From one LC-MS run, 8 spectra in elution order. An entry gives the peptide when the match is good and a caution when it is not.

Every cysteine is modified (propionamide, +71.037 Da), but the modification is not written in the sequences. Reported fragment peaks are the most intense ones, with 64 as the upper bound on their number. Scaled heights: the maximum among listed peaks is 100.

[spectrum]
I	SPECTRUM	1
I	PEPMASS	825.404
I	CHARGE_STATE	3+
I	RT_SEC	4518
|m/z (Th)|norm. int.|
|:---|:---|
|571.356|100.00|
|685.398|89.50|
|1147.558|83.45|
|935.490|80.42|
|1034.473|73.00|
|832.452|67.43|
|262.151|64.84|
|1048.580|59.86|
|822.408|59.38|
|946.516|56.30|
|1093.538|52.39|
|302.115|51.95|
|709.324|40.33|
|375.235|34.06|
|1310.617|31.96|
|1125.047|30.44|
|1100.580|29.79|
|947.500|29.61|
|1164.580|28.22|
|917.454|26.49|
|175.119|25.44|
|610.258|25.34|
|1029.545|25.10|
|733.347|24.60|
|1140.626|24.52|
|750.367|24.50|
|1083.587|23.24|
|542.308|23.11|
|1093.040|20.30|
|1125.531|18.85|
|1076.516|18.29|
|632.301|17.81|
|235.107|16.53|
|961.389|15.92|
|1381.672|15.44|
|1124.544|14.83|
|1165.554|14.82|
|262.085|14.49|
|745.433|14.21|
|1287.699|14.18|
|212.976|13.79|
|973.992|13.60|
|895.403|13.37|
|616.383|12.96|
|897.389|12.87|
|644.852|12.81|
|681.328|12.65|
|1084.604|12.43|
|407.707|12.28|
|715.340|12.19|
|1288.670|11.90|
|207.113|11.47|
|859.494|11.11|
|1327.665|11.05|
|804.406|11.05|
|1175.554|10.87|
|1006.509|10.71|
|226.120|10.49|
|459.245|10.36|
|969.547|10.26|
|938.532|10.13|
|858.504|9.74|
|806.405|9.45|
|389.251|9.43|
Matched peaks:
| m/z | ion |
|---|---|
| 175.119 | y_1 |
| 207.113 | internal YA-CO |
| 235.107 | internal YA |
| 262.085 | internal M(+15.99)N |
| 262.151 | y_2 |
| 375.235 | y_3 |
| 407.707 | b_7-H2O^2 |
| 571.356 | y_5 |
| 632.301 | b_5 |
| 685.398 | y_6 |
| 715.340 | b_6-H2O |
| 733.347 | b_6 |
| 832.452 | y_7 |
| 895.403 | b_15^2 |
| 946.516 | y_8 |
| 1029.545 | y_9-CH4SO |
| 1034.473 | b_9 |
| 1076.516 | y_9-NH3 |
| 1093.538 | y_9 |
| 1100.580 | y_10-CH4SO |
| 1147.558 | b_10 |
| 1164.580 | y_10 |
| 1310.617 | b_11 |
| 1327.665 | y_11 |
| 1381.672 | b_12 |
Potential peptides:
#1 KGW(+31.99)EVTVSDLYAM(+15.99)NFNPVISR - 85%
Mods: dioxidation on W3 and oxidation on M13
Calculated monoisotopic mass: 2473.1948 Da
Measured neutral mass: 2473.190 Da
Order not fixed by the main ion series: K1-V5, V7-D9, P17-V18

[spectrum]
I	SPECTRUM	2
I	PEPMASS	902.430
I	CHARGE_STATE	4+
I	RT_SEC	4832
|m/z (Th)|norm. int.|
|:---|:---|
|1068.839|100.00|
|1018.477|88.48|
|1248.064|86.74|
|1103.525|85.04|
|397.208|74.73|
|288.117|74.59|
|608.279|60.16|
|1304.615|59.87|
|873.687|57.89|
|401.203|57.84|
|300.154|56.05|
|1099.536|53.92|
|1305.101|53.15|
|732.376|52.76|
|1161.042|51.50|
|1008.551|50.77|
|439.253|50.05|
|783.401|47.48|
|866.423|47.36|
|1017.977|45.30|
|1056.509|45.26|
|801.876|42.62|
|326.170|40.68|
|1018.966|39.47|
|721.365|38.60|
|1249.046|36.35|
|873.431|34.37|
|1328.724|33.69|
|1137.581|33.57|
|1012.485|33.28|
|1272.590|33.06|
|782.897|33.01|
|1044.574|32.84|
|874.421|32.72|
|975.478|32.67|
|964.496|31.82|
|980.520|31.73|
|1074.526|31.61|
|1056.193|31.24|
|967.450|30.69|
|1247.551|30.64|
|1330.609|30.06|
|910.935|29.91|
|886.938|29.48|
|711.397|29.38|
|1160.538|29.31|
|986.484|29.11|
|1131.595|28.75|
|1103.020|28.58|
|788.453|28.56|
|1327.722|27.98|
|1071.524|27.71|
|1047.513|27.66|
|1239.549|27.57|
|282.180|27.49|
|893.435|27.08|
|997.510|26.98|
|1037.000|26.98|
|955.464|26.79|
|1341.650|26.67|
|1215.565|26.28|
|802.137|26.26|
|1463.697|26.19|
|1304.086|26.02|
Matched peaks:
| m/z | ion |
|---|---|
| 300.154 | b_3 |
| 401.203 | b_4 |
| 732.376 | y_7 |
| 866.423 | b_9-H2O |
| 874.421 | y_15^2 |
| 967.450 | y_17^2 |
| 997.510 | b_10 |
| 1017.977 | y_18^2 |
| 1018.477 | y_18^2+i |
| 1074.526 | y_19^2 |
| 1103.020 | y_20^2 |
| 1103.525 | y_20^2+i |
| 1160.538 | y_21^2 |
| 1161.042 | y_21^2+i |
| 1215.565 | y_22-CH4SO^2 |
| 1247.551 | y_22^2 |
| 1304.086 | y_23^2 |
| 1463.697 | y_13 |
Potential peptides:
#1 IGETPLADSILCDGLTDAFHNYHM(+15.99)GITAENVAK picked at isotope +3 - 85%
Mods: oxidation on M24
Calculated monoisotopic mass: 3602.7021 Da
Measured neutral mass: 3605.691 Da (M+3 peak)
Order not fixed by the main ion series: I1-E3, P5-I10, D17-A18, F19-H20, N21-I26, T27-K33

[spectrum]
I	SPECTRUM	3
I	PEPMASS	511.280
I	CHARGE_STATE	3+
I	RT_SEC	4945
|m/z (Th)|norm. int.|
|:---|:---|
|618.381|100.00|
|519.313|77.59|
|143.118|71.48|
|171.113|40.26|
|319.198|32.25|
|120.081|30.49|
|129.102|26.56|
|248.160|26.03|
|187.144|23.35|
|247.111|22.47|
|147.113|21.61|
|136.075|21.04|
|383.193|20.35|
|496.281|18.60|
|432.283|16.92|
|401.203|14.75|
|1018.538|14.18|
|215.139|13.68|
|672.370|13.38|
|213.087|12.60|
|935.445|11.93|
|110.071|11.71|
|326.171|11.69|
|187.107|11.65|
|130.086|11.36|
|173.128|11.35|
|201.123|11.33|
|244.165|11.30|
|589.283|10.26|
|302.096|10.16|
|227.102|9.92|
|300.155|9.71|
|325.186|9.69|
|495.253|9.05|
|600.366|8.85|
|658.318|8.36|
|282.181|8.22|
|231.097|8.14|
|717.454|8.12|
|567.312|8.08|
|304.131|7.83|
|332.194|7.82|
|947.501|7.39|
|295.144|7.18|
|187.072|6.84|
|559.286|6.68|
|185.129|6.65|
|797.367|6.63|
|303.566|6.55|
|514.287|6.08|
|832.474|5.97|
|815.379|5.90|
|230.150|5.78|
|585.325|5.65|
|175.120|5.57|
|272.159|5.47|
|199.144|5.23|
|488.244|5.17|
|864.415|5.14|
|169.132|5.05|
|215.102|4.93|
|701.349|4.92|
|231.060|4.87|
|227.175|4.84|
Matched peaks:
| m/z | ion |
|---|---|
| 129.102 | y_1-H2O |
| 130.086 | y_1-NH3 |
| 143.118 | a_2 |
| 147.113 | y_1 |
| 171.113 | b_2 |
| 173.128 | internal SL-CO |
| 185.129 | internal IA |
| 187.072 | internal AN(+0.98) |
| 187.107 | internal VS |
| 187.144 | internal TI-CO |
| 199.144 | internal VV |
| 201.123 | internal SL |
| 213.087 | internal ET-H2O |
| 215.102 | internal DV |
| 215.139 | internal TI |
| 230.150 | y_2-H2O |
| 231.060 | internal N(+0.98)D |
| 231.097 | internal ET |
| 248.160 | y_2 |
| 272.159 | a_3 |
| 300.155 | b_3 |
| 302.096 | internal AN(+0.98)D |
| 319.198 | y_3 |
| 383.193 | b_4-H2O |
| 401.203 | b_4 |
| 432.283 | y_4 |
| 496.281 | b_5-H2O |
| 514.287 | b_5 |
| 519.313 | y_5 |
| 567.312 | b_6-H2O |
| 585.325 | b_6 |
| 600.366 | y_6-H2O |
| 618.381 | y_6 |
| 717.454 | y_7 |
| 797.367 | b_8-H2O |
| 815.379 | b_8 |
| 832.474 | y_8 |
| 947.501 | y_9 |
| 1018.538 | y_10 |
Potential peptides:
#1 GLETIAN(+0.98)DVVSLATK - 99%
Mods: deamidation on N7
Calculated monoisotopic mass: 1530.8141 Da
Measured neutral mass: 1530.818 Da
Order not fixed by the main ion series: G1-L2

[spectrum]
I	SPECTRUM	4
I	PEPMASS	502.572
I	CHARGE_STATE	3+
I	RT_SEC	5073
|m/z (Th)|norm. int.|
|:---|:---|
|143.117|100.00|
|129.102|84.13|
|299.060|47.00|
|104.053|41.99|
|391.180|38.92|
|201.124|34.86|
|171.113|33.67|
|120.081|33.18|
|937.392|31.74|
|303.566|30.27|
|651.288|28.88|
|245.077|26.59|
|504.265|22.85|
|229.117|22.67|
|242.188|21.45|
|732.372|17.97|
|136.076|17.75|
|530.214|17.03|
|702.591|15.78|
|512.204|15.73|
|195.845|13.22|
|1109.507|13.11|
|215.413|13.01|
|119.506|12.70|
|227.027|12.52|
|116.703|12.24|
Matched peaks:
| m/z | ion |
|---|---|
| 104.053 | imm M |
| 143.117 | a_2 |
| 171.113 | b_2 |
| 201.124 | internal DL-CO |
| 229.117 | internal DL |
| 245.077 | y_2-H2O |
| 391.180 | y_3 |
| 504.265 | y_4 |
| 512.204 | b_5-H2O |
| 530.214 | b_5 |
| 732.372 | y_6 |
Potential peptides:
#1 GIEDDLMDLLKEN(+0.98) - 85%
Mods: deamidation on N13
Calculated monoisotopic mass: 1504.6967 Da
Measured neutral mass: 1504.694 Da
Order not fixed by the main ion series: G1-I2, E3-D5, L6-M7, D8-L9, K11-N13

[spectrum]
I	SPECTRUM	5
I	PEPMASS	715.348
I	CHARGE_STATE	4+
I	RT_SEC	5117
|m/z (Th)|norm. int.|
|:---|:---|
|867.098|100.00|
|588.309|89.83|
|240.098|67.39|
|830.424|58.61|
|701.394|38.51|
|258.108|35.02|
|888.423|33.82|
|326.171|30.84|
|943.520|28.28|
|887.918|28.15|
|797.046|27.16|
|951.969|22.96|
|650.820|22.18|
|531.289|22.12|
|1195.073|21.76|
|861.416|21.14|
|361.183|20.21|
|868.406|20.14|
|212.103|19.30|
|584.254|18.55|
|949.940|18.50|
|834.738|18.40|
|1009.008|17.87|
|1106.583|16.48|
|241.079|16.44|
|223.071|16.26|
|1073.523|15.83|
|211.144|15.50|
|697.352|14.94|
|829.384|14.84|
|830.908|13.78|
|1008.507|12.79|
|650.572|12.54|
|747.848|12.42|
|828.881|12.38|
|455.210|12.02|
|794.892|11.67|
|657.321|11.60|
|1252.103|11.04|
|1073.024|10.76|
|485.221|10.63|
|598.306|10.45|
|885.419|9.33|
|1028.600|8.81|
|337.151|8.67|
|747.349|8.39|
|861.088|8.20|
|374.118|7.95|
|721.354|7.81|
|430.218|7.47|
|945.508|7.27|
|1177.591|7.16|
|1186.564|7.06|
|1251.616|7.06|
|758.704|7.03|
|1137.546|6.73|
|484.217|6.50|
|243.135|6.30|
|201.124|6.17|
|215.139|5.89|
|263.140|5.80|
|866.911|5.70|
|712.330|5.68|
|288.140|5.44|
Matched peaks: no assignments
Potential peptides: unknown
Measured neutral mass: 2857.363 Da

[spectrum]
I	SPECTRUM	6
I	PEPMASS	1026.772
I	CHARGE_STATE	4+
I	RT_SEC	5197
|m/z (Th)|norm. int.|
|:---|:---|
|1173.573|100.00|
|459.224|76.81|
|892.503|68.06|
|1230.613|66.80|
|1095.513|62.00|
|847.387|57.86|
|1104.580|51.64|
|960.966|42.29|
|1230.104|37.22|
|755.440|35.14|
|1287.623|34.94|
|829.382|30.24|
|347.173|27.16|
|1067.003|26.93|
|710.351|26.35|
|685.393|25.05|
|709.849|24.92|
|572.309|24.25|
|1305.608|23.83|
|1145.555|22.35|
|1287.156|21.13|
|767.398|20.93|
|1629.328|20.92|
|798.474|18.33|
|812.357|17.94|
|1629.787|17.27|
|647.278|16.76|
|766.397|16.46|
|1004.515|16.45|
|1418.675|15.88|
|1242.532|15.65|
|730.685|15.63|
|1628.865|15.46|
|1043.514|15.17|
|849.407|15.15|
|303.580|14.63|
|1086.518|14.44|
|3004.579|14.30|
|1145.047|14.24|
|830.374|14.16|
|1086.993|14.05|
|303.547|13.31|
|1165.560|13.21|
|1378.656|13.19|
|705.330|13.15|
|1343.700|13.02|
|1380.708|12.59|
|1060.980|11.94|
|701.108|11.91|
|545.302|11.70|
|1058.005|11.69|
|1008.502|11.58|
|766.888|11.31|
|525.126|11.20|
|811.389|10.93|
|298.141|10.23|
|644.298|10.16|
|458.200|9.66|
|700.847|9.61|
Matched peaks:
| m/z | ion |
|---|---|
| 347.173 | b_3 |
| 458.200 | b_4-NH3 |
| 459.224 | internal PVFD |
| 545.302 | y_4 |
| 572.309 | internal PVFDL |
| 647.278 | b_6 |
| 685.393 | internal PVFDLL |
| 730.685 | y_19^3 |
| 755.440 | y_6 |
| 829.382 | b_8-H2O |
| 830.374 | b_8-NH3 |
| 847.387 | b_8 |
| 892.503 | y_7 |
| 960.966 | y_16^2 |
| 1043.514 | b_10 |
| 1058.005 | y_18-H2O^2 |
| 1067.003 | y_18^2 |
| 1086.518 | y_19-H2O^2 |
| 1086.993 | y_19-NH3^2 |
| 1095.513 | y_19^2 |
| 1104.580 | y_9 |
| 1145.047 | y_20^2 |
| 1145.555 | y_20^2+i |
| 1173.573 | y_21^2 |
| 1230.104 | y_22^2 |
| 1230.613 | b_24-H2O^2 |
| 1287.623 | b_12-H2O |
| 1305.608 | b_12 |
| 1418.675 | b_13 |
| 1628.865 | y_29^2 |
Potential peptides:
#1 QAFQGDSIPVFDLLILGVGPDGHTCSLFPDHPLLQER picked at isotope +1 - 90%
Mods: only the fixed ones
Calculated monoisotopic mass: 4102.0622 Da
Measured neutral mass: 4103.059 Da (M+1 peak)
Order not fixed by the main ion series: Q1-F3, Q4-D6, S7-I8, P9-V10, F11-D12, P20-D21, G22-F28, P29-D30, P32-L33, L34-R37

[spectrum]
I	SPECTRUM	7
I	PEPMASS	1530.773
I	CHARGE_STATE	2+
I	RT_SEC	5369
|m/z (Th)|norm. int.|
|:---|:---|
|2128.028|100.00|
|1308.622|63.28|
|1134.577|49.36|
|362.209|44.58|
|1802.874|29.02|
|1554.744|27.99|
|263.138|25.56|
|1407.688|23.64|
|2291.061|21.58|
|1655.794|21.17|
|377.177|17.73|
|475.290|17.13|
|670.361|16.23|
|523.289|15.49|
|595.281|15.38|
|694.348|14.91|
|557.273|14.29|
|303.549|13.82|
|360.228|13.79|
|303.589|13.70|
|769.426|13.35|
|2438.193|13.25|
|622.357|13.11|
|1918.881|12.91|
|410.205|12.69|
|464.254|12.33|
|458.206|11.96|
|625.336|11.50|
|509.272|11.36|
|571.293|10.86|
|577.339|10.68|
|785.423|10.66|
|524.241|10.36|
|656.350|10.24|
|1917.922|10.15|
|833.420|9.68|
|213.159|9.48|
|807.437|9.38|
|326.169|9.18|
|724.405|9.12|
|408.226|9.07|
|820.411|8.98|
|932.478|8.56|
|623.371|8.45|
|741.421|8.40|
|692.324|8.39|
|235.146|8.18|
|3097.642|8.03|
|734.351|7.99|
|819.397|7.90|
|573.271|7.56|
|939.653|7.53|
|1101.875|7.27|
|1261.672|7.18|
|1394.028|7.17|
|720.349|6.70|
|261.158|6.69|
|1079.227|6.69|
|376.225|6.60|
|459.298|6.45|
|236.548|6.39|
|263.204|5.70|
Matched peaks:
| m/z | ion |
|---|---|
| 213.159 | internal VL |
| 235.146 | a_2 |
| 261.158 | internal LF |
| 263.138 | b_2 |
| 326.169 | internal PLD |
| 360.228 | internal VLF |
| 362.209 | b_3 |
| 377.177 | y_3 |
| 408.226 | internal LFF |
| 458.206 | internal FFY |
| 459.298 | internal VVLF |
| 475.290 | b_4 |
| 524.241 | y_4 |
| 571.293 | internal LFFY |
| 595.281 | y_5 |
| 622.357 | b_5 |
| 694.348 | y_6 |
| 769.426 | b_6 |
| 807.437 | y_7 |
| 819.397 | y_14-H2O^2 |
| 932.478 | b_7 |
| 1134.577 | y_10 |
| 1308.622 | y_11 |
| 1407.688 | y_12 |
| 1554.744 | y_13 |
| 1655.794 | y_14 |
| 1802.874 | y_15 |
| 1917.922 | y_16 |
| 2128.028 | y_18 |
| 2438.193 | y_20 |
Potential peptides:
#1 YVVLFFYPLDFTFVCPTEIVAFSDR picked at isotope +1 - 99%
Mods: only the fixed ones
Calculated monoisotopic mass: 3058.5191 Da
Measured neutral mass: 3059.531 Da (M+1 peak)
Order not fixed by the main ion series: Y1-V2, P8-L9, P16-E18, S23-R25

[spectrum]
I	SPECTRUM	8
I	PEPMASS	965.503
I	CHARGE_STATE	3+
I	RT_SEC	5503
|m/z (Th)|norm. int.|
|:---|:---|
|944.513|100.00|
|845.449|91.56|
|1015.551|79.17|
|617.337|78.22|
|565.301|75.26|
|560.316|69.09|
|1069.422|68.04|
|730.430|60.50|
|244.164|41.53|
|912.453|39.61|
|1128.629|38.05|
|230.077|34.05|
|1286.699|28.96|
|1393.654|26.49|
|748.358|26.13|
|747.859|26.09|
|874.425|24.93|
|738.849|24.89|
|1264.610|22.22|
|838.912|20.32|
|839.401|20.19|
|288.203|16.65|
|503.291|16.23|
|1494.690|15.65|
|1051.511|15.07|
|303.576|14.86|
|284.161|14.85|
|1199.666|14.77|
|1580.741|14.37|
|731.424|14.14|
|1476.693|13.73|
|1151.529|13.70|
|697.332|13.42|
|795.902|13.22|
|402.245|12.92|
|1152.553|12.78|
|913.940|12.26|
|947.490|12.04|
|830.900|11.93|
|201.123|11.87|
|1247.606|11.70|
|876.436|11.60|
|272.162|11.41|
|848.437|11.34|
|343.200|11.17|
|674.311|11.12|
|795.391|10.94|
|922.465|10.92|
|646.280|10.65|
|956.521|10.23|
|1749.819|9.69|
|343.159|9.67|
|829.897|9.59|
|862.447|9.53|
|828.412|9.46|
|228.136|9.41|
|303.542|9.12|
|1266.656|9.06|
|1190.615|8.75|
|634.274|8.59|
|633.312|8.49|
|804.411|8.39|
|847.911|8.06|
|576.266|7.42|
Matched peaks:
| m/z | ion |
|---|---|
| 201.123 | internal IS |
| 230.077 | b_2 |
| 272.162 | internal LSA |
| 288.203 | y_2 |
| 343.159 | b_3 |
| 343.200 | internal SALA |
| 402.245 | y_3 |
| 503.291 | y_4 |
| 560.316 | y_5 |
| 576.266 | b_10^2 |
| 617.337 | y_6 |
| 697.332 | b_12^2 |
| 730.430 | y_7 |
| 738.849 | b_13-H2O^2 |
| 747.859 | b_13^2 |
| 748.358 | b_13^2+i |
| 795.391 | b_14-H2O^2 |
| 804.411 | b_14^2 |
| 828.412 | y_8-NH3 |
| 838.912 | b_15-H2O^2 |
| 839.401 | b_15-NH3^2 |
| 845.449 | y_8 |
| 847.911 | b_15^2 |
| 874.425 | b_16-H2O^2 |
| 944.513 | y_9 |
| 1015.551 | y_10 |
| 1128.629 | y_11 |
| 1151.529 | b_10 |
| 1199.666 | y_12 |
| 1247.606 | b_11-NH3 |
| 1264.610 | b_11 |
| 1286.699 | y_13 |
| 1393.654 | b_12 |
| 1476.693 | b_13-H2O |
| 1494.690 | b_13 |
Potential peptides:
#1 DNISQDIDHILETLSALAVDLGGTNLR picked at isotope +1 - 99%
Mods: none
Calculated monoisotopic mass: 2892.4829 Da
Measured neutral mass: 2893.487 Da (M+1 peak)
Order not fixed by the main ion series: D1-N2, S4-I10, L26-R27

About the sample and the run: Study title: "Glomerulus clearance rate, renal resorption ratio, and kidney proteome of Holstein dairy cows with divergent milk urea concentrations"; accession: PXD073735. This sample is of Bos taurus origin. Sample details: strain: German Holstein; material: kidney cortex and medulla; medium: total mixed ration, 15% crude protein. Protein digestion was performed with trypsin. Data were collected on Q Exactive HF.